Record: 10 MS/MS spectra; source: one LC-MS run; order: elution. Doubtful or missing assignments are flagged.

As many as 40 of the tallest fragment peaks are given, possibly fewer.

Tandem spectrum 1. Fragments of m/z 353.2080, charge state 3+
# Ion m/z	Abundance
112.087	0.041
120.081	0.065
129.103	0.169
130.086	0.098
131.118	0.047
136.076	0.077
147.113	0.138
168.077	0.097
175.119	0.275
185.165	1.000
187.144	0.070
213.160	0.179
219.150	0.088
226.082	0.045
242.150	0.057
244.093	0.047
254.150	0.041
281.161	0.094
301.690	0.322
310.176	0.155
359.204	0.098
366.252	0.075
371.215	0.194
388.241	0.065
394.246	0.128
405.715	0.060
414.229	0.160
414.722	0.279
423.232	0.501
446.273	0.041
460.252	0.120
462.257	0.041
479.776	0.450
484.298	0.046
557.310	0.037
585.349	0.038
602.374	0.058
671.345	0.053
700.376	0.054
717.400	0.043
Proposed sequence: VLQDTLGRR
Confidence in the match: secure, 99%
Next best: n/a
Peak labels:
y1 +R	175.12
y3 +GR	388.24
y5 +TL	602.37
y5²⁺	301.69
y6 +D	717.40
y6²⁺	359.20
y7²⁺ +Q	423.23
y8²⁺ +L	479.78
b2 +VL	213.16
y3-NH3	371.22
y4-NH3	484.30
y5-NH3	585.35
y6-NH3	700.38
y7-H2O²⁺	414.23
y7-NH3²⁺	414.72
a2	185.17
LQ internal	242.15
QD internal	244.09
immonium R-NH3	112.09

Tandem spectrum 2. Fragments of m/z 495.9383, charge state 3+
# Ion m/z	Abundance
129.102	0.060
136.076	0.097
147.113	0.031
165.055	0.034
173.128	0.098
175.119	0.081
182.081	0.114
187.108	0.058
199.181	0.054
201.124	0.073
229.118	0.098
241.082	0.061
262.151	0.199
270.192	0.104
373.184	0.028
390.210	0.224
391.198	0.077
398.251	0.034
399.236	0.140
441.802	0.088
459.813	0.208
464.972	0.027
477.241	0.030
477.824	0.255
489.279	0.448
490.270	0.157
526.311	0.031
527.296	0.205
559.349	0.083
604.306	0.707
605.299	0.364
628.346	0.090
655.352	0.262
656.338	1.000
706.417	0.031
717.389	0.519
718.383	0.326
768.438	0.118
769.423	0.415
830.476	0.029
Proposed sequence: RLQ(deam)QEILDVQSR
Confidence in the match: favoured, 70%
Next best: RLQQ(deam)EILDVQSR (outside chance, 25%)
Peak labels, assuming the first:
y1 +R	175.12
y2 +S	262.15
y3 +Q	390.21
y4 +V	489.28
y5 +D	604.31
y6 +L	717.39
y7 +I	830.48
b2 +RL	270.19
b3 +Q(deam)	399.24
b4 +Q	527.30
b5 +E	656.34
b6 +I	769.42
y3-NH3	373.18
a5	628.35
LD-CO internal	201.12
LD internal	229.12

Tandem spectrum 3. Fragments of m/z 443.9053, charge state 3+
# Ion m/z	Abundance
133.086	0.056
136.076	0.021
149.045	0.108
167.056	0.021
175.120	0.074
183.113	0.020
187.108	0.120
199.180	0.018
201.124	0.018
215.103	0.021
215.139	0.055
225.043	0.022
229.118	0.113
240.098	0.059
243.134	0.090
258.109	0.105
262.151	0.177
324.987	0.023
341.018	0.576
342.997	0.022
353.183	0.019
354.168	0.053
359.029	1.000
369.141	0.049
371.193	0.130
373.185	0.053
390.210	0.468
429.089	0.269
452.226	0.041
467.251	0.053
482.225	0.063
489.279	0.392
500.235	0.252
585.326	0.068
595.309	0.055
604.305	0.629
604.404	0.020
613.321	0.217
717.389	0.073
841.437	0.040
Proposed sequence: LQ(deam)QEILDVQSR
Confidence in the match: secure, 98%
Next best: n/a
Peak labels:
y1 +R	175.12
y2 +S	262.15
y3 +Q	390.21
y4 +V	489.28
y5 +D	604.31
y6 +L	717.39
b2 +LQ(deam)	243.13
b3 +Q	371.19
b4 +E	500.24
b5 +I	613.32
b7 +LD	841.44
y3-NH3	373.19
b3-H2O	353.18
b3-NH3	354.17
b4-H2O	482.23
b5-H2O	595.31
a2	215.14
a5	585.33
DV-CO internal	187.11
LD-CO internal	201.12
DV internal	215.10
LD internal	229.12
Q(deam)Q internal	258.11

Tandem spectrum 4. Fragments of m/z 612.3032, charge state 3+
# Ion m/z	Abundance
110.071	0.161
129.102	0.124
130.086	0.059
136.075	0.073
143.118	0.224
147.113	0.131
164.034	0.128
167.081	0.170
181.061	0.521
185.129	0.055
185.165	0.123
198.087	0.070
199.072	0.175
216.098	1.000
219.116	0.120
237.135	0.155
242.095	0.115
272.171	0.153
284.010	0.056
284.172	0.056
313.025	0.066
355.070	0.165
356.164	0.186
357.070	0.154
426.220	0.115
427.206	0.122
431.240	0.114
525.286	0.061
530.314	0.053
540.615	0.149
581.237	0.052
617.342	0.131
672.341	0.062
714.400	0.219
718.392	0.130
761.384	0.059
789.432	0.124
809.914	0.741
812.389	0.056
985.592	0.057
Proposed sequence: SQPPSIYNASATSVFHK at M+1
Confidence in the match: uncertain, 60%
Next best: SQPPSIYN(deam)ASATSVFHK (outside chance, 20%); SQ(deam)PPSIYNASATSVFHK (outside chance, 10%)
Peak labels, assuming the first:
y1 +K	147.11
y2 +H	284.17
y3 +F	431.24
y4 +V	530.31
y5 +S	617.34
y6 +T	718.39
y7 +A	789.43
y14²⁺	761.38
y15²⁺ +P	809.91
b2 +SQ	216.10
y1-H2O	129.10
y1-NH3	130.09
b2-H2O	198.09
b2-NH3	199.07
PPSIYN internal	672.34
immonium H	110.07
immonium Y	136.08

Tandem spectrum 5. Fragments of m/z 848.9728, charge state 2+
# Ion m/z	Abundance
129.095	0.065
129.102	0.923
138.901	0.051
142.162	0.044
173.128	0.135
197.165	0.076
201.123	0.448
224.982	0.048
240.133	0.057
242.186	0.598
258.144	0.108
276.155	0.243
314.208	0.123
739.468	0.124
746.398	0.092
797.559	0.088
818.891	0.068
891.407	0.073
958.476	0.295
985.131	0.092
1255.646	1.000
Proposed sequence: SIIKPTVPDEIIDQ(deam)K
Confidence in the match: probable, 90%
Next best: n/a
Peak labels:
y2 +Q(deam)K	276.16
y6	746.40
y8 +PD	958.48
y11 +PTV	1255.65
b2 +SI	201.12
b3 +I	314.21
b7	739.47
y1-H2O	129.10
y2-H2O	258.14
a2	173.13
IK internal	242.19

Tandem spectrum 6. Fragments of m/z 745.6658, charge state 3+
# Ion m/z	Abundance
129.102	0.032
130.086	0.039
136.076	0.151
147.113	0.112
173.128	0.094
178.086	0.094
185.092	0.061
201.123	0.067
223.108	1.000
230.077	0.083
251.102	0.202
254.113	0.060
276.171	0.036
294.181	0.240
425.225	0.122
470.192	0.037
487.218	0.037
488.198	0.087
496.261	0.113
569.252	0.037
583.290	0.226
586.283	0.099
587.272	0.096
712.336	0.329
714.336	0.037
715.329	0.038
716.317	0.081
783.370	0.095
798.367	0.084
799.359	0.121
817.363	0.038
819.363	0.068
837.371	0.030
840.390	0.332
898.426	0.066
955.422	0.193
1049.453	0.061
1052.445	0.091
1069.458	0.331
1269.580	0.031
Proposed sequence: SYPSSTN(deam)VETVNDGAESAMFK
Confidence in the match: probable, 95%
Next best: n/a
Peak labels:
y1 +K	147.11
y2 +F	294.18
y3 +M	425.23
y4 +A	496.26
y5 +S	583.29
y6 +E	712.34
y7 +A	783.37
y8 +G	840.39
y9 +D	955.42
y10 +N	1069.46
y12 +TV	1269.58
b2 +SY	251.10
b8	837.37
y1-H2O	129.10
y1-NH3	130.09
y2-H2O	276.17
y10-NH3	1052.45
b8-H2O	819.36
b10-H2O	1049.45
a2	223.11
TV-CO internal	173.13
PS internal	185.09
TV internal	201.12
ND internal	230.08
PSSTN(deam) internal	488.20
PSSTN(deam)V internal	587.27
immonium Y	136.08

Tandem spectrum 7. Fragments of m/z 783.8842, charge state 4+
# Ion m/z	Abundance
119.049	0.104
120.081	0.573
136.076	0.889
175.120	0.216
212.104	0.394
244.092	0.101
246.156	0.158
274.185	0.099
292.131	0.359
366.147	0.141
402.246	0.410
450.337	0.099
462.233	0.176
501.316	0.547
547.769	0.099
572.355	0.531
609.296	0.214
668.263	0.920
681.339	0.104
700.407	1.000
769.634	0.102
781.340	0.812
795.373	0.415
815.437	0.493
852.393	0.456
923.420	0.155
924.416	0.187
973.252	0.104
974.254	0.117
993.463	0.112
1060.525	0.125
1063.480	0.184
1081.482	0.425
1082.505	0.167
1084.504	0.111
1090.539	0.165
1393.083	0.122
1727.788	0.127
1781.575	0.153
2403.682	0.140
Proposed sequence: HASQDELAASAYQAVEVDRQFDGAAVQVR at M+1
Confidence in the match: probable, 90%
Next best: n/a
Peak labels:
y1 +R	175.12
y2 +V	274.19
y3 +Q	402.25
y4 +V	501.32
y5 +A	572.36
y7 +GA	700.41
y8 +D	815.44
y12²⁺	681.34
b6	668.26
b7 +L	781.34
b8 +A	852.39
b9 +A	923.42
b11 +SA	1081.48
b11-H2O	1063.48
QD internal	244.09
YQ internal	292.13
YQAV internal	462.23
immonium F	120.08
immonium Y	136.08
b9 iso1	924.42

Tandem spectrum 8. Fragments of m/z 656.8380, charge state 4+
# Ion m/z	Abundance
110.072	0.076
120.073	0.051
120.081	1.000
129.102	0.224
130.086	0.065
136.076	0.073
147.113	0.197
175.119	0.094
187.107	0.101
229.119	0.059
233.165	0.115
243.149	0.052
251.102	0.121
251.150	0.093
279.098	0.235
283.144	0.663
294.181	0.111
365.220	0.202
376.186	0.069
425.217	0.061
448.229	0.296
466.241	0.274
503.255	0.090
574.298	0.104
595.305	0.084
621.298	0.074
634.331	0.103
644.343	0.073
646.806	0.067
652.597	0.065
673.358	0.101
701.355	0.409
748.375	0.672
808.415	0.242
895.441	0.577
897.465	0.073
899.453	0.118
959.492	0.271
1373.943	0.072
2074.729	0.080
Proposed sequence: LHGGTPANFLDVGGGATVHQVTEAFK at M+1
Confidence in the match: probable, 90%
Next best: n/a
Peak labels:
y1 +K	147.11
y2 +F	294.18
y3 +A	365.22
y5 +TE	595.31
y8 +HQV	959.49
y12²⁺	644.34
y14²⁺ +GG	701.36
y16²⁺ +DV	808.42
b2 +LH	251.15
b5 +GGT	466.24
b7 +PA	634.33
b8 +N	748.38
b9 +F	895.44
b9²⁺	448.23
y1-H2O	129.10
y1-NH3	130.09
LD internal	229.12
FLD internal	376.19
immonium H	110.07
immonium F	120.08

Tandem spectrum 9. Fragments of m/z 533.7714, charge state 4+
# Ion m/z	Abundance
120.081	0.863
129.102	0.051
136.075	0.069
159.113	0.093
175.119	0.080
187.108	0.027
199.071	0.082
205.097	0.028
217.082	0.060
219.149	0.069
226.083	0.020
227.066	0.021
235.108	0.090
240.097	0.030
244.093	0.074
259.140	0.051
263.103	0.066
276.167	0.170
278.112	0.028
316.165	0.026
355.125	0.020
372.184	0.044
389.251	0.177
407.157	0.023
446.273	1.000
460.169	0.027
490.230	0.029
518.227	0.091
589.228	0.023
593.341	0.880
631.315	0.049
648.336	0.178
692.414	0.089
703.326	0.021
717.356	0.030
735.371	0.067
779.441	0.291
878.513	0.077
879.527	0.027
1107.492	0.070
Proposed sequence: KENYLSEQDFVSVFGITR
Confidence in the match: secure, 99%
Next best: n/a
Peak labels:
y1 +R	175.12
y2 +T	276.17
y3 +I	389.25
y4 +G	446.27
y5 +F	593.34
y6 +V	692.41
y7 +S	779.44
y8 +V	878.51
b3 +KEN	372.18
b5 +YL	648.34
b6 +S	735.37
b9 +EQD	1107.49
y2-NH3	259.14
b4-NH3	518.23
b5-NH3	631.32
b6-H2O	717.36
VS-CO internal	159.11
VS internal	187.11
SE-H2O internal	199.07
FG internal	205.10
SE internal	217.08
EN-H2O internal	226.08
DF-CO internal	235.11
EN internal	244.09
DF internal	263.10
NY internal	278.11
ENY internal	407.16
SEQD internal	460.17
QDFV internal	490.23
immonium F	120.08
immonium Y	136.08

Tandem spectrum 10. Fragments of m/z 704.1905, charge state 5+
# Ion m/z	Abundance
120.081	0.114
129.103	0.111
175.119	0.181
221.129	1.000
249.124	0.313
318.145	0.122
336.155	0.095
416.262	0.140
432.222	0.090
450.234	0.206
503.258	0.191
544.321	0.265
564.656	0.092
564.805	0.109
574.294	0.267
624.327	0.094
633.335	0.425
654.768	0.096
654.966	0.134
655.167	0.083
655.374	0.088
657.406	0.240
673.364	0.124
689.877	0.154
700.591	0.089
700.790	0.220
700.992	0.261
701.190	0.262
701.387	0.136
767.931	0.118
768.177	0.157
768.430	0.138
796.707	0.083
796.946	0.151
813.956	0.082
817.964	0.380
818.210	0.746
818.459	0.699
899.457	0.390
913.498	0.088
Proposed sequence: TFSIGKIAKVFQDKFDVTLLHTKPEVAAQER
Confidence in the match: probable, 90%
Next best: n/a
Peak labels:
y1 +R	175.12
y3 +QE	432.22
y4 +A	503.26
y5 +A	574.29
y6 +V	673.36
y8 +PE	899.46
y8²⁺	450.23
y10²⁺ +TK	564.81
y11²⁺ +H	633.34
y12²⁺ +L	689.88
y14²⁺ +TL	796.95
y15³⁺ +V	564.66
b2 +TF	249.12
b3 +S	336.16
b16²⁺	913.50
y11-H2O²⁺	624.33
b3-H2O	318.15
a2	221.13
p-H2O⁵⁺	700.59
p-NH3⁵⁺	700.79
immonium F	120.08
p-NH3⁵⁺ iso1	700.99
p-NH3⁵⁺ iso2	701.19
p-NH3⁵⁺ iso3	701.39

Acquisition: Organism of origin: Homo sapiens. Protein digestion was performed with trypsin. Fragmentation type: HCD.